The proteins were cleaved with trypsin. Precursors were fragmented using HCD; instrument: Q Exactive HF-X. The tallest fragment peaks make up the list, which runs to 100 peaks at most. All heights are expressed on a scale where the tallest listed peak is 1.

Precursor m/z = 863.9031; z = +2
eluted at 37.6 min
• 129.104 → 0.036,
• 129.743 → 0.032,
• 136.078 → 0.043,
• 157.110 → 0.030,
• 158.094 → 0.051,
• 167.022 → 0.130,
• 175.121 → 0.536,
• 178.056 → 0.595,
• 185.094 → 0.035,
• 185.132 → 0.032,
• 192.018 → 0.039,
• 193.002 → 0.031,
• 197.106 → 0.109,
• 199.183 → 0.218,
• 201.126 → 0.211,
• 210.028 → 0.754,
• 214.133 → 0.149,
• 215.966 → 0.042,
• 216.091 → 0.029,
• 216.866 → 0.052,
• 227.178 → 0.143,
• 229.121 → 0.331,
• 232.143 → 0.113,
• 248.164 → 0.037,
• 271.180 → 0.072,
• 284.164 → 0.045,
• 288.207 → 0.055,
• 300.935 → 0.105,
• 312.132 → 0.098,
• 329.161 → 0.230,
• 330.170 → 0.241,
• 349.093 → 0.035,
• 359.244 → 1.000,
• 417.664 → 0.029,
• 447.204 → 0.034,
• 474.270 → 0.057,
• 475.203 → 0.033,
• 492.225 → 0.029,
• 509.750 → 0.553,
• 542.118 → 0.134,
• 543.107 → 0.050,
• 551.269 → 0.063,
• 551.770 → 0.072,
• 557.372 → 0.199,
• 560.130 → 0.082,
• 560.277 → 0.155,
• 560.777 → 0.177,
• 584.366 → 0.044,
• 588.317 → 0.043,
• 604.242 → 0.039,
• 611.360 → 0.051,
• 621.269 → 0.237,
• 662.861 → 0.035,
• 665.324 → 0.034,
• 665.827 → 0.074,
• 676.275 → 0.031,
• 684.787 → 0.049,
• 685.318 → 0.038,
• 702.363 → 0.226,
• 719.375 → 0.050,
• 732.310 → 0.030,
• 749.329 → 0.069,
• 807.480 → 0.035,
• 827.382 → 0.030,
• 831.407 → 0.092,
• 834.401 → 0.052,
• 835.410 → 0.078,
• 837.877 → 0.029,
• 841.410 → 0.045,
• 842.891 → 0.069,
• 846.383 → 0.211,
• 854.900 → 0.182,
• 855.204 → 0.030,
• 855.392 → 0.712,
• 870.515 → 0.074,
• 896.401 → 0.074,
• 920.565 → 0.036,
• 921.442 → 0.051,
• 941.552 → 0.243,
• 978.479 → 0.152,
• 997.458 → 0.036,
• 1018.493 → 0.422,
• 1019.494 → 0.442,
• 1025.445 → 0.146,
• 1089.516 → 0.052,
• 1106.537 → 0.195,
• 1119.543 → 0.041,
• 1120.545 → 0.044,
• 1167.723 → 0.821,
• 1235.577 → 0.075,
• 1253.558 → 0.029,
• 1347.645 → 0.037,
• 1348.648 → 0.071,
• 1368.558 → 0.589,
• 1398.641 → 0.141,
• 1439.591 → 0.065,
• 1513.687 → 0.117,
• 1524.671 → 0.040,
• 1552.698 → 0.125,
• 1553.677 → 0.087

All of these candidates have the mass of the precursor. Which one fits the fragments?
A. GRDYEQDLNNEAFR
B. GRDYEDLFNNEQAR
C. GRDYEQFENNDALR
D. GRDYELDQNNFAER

C

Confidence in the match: firm
Fragment matches:
ion	m/z
Y immonium	136.078
y1-H2O	157.110
y1-NH3	158.094
y1	175.121
internal AL	185.132
b2-NH3	197.106
b2	214.133
y2-NH3	271.180
y2	288.207
b3-NH3	312.132
b3	329.161
y3	359.244
y4	474.270
b4-NH3	475.203
b4	492.225
y5	588.317
b5-NH3	604.242
b5	621.269
b11-NH3^2	676.275
b11^2	684.787
y6	702.363
b6-NH3	732.310
b6	749.329
y7	831.407
prec-H2O^2	854.900
prec-NH3^2	855.392
b7	896.401
y8	978.479
b8	1025.445
y9-NH3	1089.516
y9	1106.537
y10	1235.577
b11	1368.558
y11	1398.641
b12	1439.591
y12	1513.687
b13	1552.698